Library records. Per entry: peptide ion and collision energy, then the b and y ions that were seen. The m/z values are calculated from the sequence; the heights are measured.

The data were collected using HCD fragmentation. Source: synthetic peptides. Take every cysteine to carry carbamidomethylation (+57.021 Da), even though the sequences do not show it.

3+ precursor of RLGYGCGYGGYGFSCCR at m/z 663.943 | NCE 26
175.119(3) y1
270.192(1) b2
291.610(3) y4++
327.214(1) b3
335.150(4) y2
365.144(7) y5++
382.679(4) b7++
393.655(6) y6++
464.211(5) b8++
475.186(11) y7++
490.277(4) b4
492.721(8) b9++
495.180(15) y3
503.697(5) y8++
521.232(13) b10++
532.208(5) y9++
547.299(5) b5
582.212(65) y4
602.764(6) b11++
613.740(2) y10++
631.275(6) b12++
642.250(2) y11++
704.809(3) b13++
707.329(10) b6
729.281(29) y5
748.325(1) b14++
764.351(35) b7
786.302(100) y6
927.414(22) b8
949.365(16) y7
984.436(16) b9
1006.387(13) y8
1041.457(44) b10
1063.408(29) y9
1204.520(11) b11
1226.472(2) y10
1261.542(11) b12

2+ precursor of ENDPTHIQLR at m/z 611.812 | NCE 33
175.119(25) y1
244.093(6) b2
288.203(12) y2
333.706(38) y5++
359.120(6) b3
384.230(17) y6++
416.262(42) y3
432.756(100) y7++
490.270(22) y8++
529.346(58) y4
547.291(10) y9++
557.220(2) b5
666.405(50) y5
694.279(6) b6
767.452(29) y6
807.363(4) b7
864.505(87) y7
935.422(3) b8
979.532(15) y8
1048.506(3) b9

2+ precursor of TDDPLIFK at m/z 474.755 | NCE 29
147.113(28) y1
217.082(60) b2
294.181(31) y2
309.205(5) y5++
332.109(31) b3
366.718(3) y6++
407.265(15) y3
429.162(2) b4
520.349(6) y4
542.246(5) b5
617.402(100) y5
655.330(9) b6
732.429(97) y6
847.456(44) y7

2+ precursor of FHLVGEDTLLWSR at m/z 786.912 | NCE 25
175.119(3) y1
262.151(9) y2
285.135(100) b2
398.219(75) b3
448.230(9) y3
497.287(35) b4
554.309(5) b5
561.314(5) y4
674.398(2) y5
683.351(6) b6
713.378(26) y12++
775.446(9) y6
798.378(5) b7
890.473(9) y7
899.426(1) b8
1012.510(3) b9
1019.516(8) y8
1076.537(63) y9
1125.594(6) b10
1175.605(55) y10
1288.690(62) y11
1311.673(1) b11

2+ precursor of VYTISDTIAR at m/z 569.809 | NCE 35
175.119(10) y1
246.156(4) y2
263.139(27) b2
359.240(3) y3
364.187(10) b3
460.288(29) y4
575.315(12) y5
662.347(74) y6
775.431(37) y7
876.479(100) y8
1039.542(13) y9

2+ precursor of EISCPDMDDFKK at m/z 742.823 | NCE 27
147.113(6) y1
243.134(16) b2
275.208(3) y2
330.166(4) b3
422.276(7) y3
490.197(3) b4
498.229(15) y8++
537.303(5) y4
578.244(18) y9++
621.760(28) y10++
652.330(4) y5
678.302(5) y11++
783.371(11) y6
898.398(6) y7
995.450(100) y8
1155.481(13) y9
1242.513(36) y10

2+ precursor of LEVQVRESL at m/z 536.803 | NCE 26
132.102(4) y1
219.134(5) y2
243.134(80) b2
342.202(10) b3
366.206(1) y6++
415.740(21) y7++
427.740(2) b7++
470.261(4) b4
471.256(6) b8++
480.261(2) y8++
504.278(20) y4
569.329(2) b5
603.346(30) y5
725.430(3) b6
731.405(56) y6
830.473(100) y7
854.473(6) b7
941.505(7) b8
959.516(22) y8

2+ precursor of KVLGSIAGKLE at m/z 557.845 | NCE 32
148.060(20) y1
228.171(33) b2
261.145(53) y2
341.255(23) b3
389.239(23) y3
398.276(7) b4
427.777(7) b9++
446.261(40) y4
484.319(33) b10++
485.308(10) b5
517.298(47) y5
598.392(20) b6
630.382(13) y6
669.429(30) b7
717.414(13) y7
726.451(37) b8
774.436(53) y8
854.546(47) b9
887.520(100) y9
986.588(23) y10

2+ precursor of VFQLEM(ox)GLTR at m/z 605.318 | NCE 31
175.119(15) y1
247.144(40) b2
276.167(16) y2
375.203(38) b3
446.272(24) y4
482.250(9) y8++
488.287(4) b4
555.784(11) y9++
593.308(29) y5
722.350(62) y6
835.434(100) y7
963.493(72) y8
1110.561(10) y9

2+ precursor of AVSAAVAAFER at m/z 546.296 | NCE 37
171.113(46) b2
175.119(28) y1
258.145(15) b3
329.182(16) b4
382.208(18) y7++
400.219(24) b5
451.230(14) y3
499.287(4) b6
522.267(39) y4
593.304(100) y5
692.373(79) y6
763.410(76) y7
834.447(21) y8
921.479(91) y9
1020.547(3) y10

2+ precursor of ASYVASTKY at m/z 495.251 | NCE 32
159.076(31) b2
182.081(13) y1
310.176(60) y2
322.140(21) b3
411.224(21) y3
421.208(13) b4
498.256(36) y4
569.293(100) y5
668.361(52) y6
831.425(26) y7
918.457(12) y8